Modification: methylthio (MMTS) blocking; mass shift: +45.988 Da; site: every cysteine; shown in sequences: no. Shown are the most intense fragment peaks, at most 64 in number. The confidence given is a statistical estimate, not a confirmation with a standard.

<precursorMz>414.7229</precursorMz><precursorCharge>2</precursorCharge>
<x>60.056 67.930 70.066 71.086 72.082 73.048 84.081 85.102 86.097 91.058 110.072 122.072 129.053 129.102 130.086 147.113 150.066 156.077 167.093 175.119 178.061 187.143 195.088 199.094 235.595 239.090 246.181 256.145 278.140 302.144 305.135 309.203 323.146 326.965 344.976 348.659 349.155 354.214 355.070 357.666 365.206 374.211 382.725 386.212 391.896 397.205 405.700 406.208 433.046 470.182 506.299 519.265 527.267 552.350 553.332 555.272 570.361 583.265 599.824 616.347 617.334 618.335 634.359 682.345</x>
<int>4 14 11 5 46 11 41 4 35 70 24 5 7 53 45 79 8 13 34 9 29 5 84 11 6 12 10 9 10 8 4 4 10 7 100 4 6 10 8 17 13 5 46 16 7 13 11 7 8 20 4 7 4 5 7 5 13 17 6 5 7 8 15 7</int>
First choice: GHQM(ox)LVK
How sure: secure, 99%
Next best: none
Modifications: oxidation on M4
Chemical formula: C35H61N11O10S
Intensity explained: 57%
Bonds covered: 6 of 6
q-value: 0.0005
Protein's organism: Homo sapiens
Precursor neutral mass: 827.431 Da
Fragment annotation:
| m/z | ion |
|---|---|
| 147.113 | y1 |
| 246.181 | y2 |
| 506.299 | y4 |
| 634.359 | y5 |
| 386.212 | y6²⁺ |
| 195.088 | b2 |
| 323.146 | b3 |
| 470.182 | b4 |
| 235.595 | b4²⁺ |
| 583.265 | b5 |
| 129.102 | y1-H2O |
| 130.086 | y1-NH3 |
| 570.361 | y5-CH4SO |
| 617.334 | y5-NH3 |
| 354.214 | y6-CH4SO²⁺ |
| 305.135 | b3-H2O |
| 519.265 | b5-CH4SO |
| 618.335 | b6-CH4SO |
| 167.093 | a2 |
| 555.272 | a5 |
| 382.725 | prec-CH4SO²⁺ |
| 406.208 | prec-NH3²⁺ |
| 72.082 | imm. V |
| 84.081 | imm. K-NH3 |
| 86.097 | imm. L/I |
| 110.072 | imm. H |

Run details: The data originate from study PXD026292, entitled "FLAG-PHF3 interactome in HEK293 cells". The biological source of the sample is Homo sapiens. The study identifies PHF3 as a reader of the phosphorylated RNA polymerase II C-terminal domain and a regulator of transcription and mRNA stability. This dataset maps the PHF3 interactome: FLAG-tagged PHF3 was transiently expressed in HEK293T cells and immunoprecipitated with anti-FLAG beads, with empty-vector immunoprecipitations as controls, across several independent experiments. Sample conditions: strain: HEK293T; material: cells (anti-FLAG immunoprecipitate); time: 48 h after transfection. Proteins were subjected to digestion with trypsin. Instrument and fragmentation method: Q Exactive, HCD.